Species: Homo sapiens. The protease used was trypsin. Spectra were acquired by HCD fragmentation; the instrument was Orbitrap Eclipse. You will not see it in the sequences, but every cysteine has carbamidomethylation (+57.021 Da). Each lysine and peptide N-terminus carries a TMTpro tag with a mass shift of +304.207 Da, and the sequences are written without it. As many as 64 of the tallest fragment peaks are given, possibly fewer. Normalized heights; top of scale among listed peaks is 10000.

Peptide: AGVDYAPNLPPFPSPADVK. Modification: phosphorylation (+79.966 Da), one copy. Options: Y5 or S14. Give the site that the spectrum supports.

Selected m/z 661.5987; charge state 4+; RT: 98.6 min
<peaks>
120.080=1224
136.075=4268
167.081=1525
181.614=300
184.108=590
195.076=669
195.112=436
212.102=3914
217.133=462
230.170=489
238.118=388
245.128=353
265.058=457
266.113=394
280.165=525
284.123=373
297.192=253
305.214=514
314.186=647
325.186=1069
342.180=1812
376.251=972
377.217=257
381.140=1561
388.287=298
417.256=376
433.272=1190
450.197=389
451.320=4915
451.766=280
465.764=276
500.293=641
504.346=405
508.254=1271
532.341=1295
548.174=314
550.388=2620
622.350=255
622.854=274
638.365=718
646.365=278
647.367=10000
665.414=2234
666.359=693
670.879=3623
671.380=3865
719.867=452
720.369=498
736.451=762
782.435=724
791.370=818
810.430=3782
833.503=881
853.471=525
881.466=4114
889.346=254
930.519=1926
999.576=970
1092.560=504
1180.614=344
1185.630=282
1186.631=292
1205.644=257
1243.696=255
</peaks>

With the modification at S14, the peptide reads AGVDYAPNLPPFPS[Phospho]PADVK. b5 at 810.430, b6 at 881.466 and b8 at 1092.560 can be explained by S14 but not by Y5.

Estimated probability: 99%
Peak identities:
  120.080 immonium F
  136.075 immonium Y
  184.108 int(PN-CO)
  195.112 int(PP)
  212.102 int(PN)
  217.133 int(PF-CO)
  245.128 int(PF)
  265.058 int(PS[Phospho])
  284.123 int(PAD)
  305.214 cleaved tag
  325.186 int(PNL)
  342.180 int(PPF)
  376.251 b1
  417.256 y5²⁺
  433.272 b2
  451.320 y1
  451.766 y6-H3PO4²⁺
  500.293 y7-H3PO4²⁺
  504.346 a3
  532.341 b3
  548.174 int(PS[Phospho]PAD)
  550.388 y2
  622.350 y9-H3PO4²⁺
  622.854 y9-H3PO4²⁺ iso1
  647.367 b4
  665.414 y3
  666.359 int(PNLPPF)
  670.879 y10-H3PO4²⁺
  671.380 y10-H3PO4²⁺ iso1
  719.867 y10²⁺
  720.369 y10²⁺ iso1
  736.451 y4
  782.435 a5
  810.430 b5
  833.503 y5
  853.471 a6
  881.466 b6
  999.576 y7-H3PO4
  1092.560 b8
  1205.644 b9
  1243.696 y9-H3PO4